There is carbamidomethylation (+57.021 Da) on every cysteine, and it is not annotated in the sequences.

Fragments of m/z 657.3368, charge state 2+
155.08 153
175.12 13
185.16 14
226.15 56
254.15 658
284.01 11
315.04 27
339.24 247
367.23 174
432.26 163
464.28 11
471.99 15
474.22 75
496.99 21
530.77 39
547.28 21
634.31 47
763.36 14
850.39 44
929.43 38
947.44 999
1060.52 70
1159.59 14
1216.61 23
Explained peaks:
- y1, 175.12
- y4, 432.26
- y5, 547.28
- y6, 634.31
- y7, 763.36
- y8, 850.39
- y9, 947.44
- y9++, 474.22
- y10, 1060.52
- y10++, 530.77
- y11, 1159.59
- y12, 1216.61
- b2, 155.08
- b3, 254.15
- b4, 367.23
- b5, 464.28
- y9-H2O, 929.43
- a3, 226.15
- a4, 339.24
Match: PGVIPSESN(deam)GLSR (0.99)
Calculated mass: 1312.6623 Da; Precursor error: -2.5 ppm; Bonds covered: 10 of 12

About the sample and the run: Sample origin: Homo sapiens. The protease here was trypsin. Fragmentation method: HCD.